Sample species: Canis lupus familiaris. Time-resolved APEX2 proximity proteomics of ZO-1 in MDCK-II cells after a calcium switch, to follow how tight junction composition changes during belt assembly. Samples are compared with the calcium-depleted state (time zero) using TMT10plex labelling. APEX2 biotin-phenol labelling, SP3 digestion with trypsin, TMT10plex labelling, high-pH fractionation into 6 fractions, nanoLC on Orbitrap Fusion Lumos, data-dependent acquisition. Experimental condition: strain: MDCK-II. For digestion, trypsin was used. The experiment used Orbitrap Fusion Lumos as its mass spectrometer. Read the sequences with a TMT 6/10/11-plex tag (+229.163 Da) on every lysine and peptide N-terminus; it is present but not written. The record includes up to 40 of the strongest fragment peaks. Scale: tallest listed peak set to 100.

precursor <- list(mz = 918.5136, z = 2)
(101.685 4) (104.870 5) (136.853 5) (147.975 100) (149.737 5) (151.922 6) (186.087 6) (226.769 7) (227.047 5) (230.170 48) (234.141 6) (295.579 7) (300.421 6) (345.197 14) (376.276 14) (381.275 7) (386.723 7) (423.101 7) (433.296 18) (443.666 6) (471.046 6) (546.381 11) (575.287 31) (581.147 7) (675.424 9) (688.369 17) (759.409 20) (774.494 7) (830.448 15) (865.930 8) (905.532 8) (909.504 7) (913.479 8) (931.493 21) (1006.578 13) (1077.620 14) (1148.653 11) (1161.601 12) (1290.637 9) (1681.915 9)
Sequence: DTELAATMVELGK
Confidence: near certain, 99%
Competing matches: n/a
Molecular formula: C74[13C]8H140N16[15N]2O26S | Monoisotopic mass: 1835.0116 Da | Explained intensity: 59% | Cleavages seen: 11 of 12 | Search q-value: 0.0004 | Residues whose order the peaks leave open: T2-E3
Annotated peaks: {"tag ion": 230.170, "b1": 345.197, "y1": 376.276, "y2": 433.296, "y3": 546.381, "b3": 575.287, "y4": 675.424, "b4": 688.369, "b5": 759.409, "y5": 774.494, "b6": 830.448, "y6": 905.532, "p-H2O^2": 909.504, "b7-H2O": 913.479, "b7": 931.493, "y7": 1006.578, "y8": 1077.620, "y9": 1148.653, "b9": 1161.601, "b10": 1290.637}